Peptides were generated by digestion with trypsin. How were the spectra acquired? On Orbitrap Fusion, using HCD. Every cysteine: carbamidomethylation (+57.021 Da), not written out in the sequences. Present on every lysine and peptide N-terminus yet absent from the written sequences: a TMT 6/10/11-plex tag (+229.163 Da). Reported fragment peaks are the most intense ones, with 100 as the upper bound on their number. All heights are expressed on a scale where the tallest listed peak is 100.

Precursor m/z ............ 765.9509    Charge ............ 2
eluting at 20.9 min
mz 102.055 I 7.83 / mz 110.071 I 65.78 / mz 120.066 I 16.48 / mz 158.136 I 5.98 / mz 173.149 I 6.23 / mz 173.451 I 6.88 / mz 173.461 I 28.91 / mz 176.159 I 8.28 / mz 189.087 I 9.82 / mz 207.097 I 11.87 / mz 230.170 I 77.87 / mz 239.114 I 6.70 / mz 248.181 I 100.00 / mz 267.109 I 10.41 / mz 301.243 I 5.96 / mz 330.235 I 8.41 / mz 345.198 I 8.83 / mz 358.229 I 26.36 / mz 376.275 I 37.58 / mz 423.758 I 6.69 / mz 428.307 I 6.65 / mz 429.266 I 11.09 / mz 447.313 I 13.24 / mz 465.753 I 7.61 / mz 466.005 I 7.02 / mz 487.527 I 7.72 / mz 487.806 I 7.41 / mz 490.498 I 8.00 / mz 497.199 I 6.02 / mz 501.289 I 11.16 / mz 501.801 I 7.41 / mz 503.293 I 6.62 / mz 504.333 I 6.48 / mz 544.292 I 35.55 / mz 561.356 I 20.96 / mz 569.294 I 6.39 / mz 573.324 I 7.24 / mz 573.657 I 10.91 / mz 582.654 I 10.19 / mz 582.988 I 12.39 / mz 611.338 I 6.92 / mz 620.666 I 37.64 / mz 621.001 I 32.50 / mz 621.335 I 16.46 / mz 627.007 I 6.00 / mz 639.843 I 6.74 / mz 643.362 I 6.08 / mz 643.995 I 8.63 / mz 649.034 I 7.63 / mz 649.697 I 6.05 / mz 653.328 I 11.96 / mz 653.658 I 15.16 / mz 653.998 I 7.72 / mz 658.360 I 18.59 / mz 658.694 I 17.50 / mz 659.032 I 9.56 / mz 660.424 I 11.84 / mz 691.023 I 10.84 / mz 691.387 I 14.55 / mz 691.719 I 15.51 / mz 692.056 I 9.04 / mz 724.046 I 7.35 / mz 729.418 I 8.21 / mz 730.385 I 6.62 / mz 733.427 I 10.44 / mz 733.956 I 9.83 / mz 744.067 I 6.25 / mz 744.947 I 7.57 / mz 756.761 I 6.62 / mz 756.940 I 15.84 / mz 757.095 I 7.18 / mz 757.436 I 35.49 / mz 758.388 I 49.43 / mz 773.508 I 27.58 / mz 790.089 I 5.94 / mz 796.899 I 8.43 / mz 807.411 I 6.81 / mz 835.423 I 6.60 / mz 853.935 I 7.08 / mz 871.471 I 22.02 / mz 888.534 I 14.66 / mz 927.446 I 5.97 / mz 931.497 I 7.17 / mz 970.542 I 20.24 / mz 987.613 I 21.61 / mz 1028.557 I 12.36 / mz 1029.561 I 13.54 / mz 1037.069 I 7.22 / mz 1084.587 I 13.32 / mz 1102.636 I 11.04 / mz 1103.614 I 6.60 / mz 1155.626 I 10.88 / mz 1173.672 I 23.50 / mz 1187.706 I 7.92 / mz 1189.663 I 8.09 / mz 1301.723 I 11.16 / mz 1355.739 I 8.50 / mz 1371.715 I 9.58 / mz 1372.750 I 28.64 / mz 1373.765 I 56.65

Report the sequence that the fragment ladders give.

Neutral precursor mass: 1529.887 Da, from m/z 765.9509 at charge 2+.

y series from the C-terminal end, starting value H2O + H+ (19.018):
y1 376.275: +357.257 = K(+229.16)
y2 447.313: +71.038 = A
y3 561.356: +114.043 = N
y4 660.424: +99.068 = V
y5 773.508: +113.084 = L/I
y6 888.534: +115.026 = perhaps D
y7 987.613: +99.079 = V
y8 1102.636: +115.023 = D
y9 1173.672: +71.036 = A
Step from the final y ion to the whole peptide (MH+): 357.22 = Q with the terminal +229.16

b ladder (N-terminus first), start = proton (1.007):
b1 358.229: +357.222 = Q with the terminal +229.16
b2 429.266: +71.037 = A
b3 544.292: +115.026 = D
b4 643.362: +99.070 = V
b5 758.388: +115.026 = perhaps D
b6 871.471: +113.083 = L/I
b7 970.542: +99.071 = V
b8 1084.587: +114.045 = N
b9 1155.626: +71.039 = A
Last b ion to whole peptide (MH+, less water): 357.26 = K(+229.16)

These singly charged ions give only part of the sequence: QADV<gap 115.026>LVNAK. Each L may be isoleucine.

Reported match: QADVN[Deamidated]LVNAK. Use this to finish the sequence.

- N[Deamidated]: calculated 115.027, observed 115.026
Its calculated mass is 1529.882 Da, and the precursor gives 1529.887.

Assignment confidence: very strong
Assignments: 230.17 is cleaved tag, 758.39 is b5, 376.28 is y1, 544.29 is b3, 757.44 is precursor-NH3²⁺, 773.51 is y5, 358.23 is b1, 1173.67 is y9, 871.47 is b6, 987.61 is y7, 561.36 is y3, 970.54 is b7, 756.94 is precursor-H2O²⁺, 888.53 is y6, 1084.59 is b8, 447.31 is y2, 660.42 is y4, 429.27 is b2, 1102.64 is y8, 1155.63 is b9, 330.24 is a1, 643.36 is b4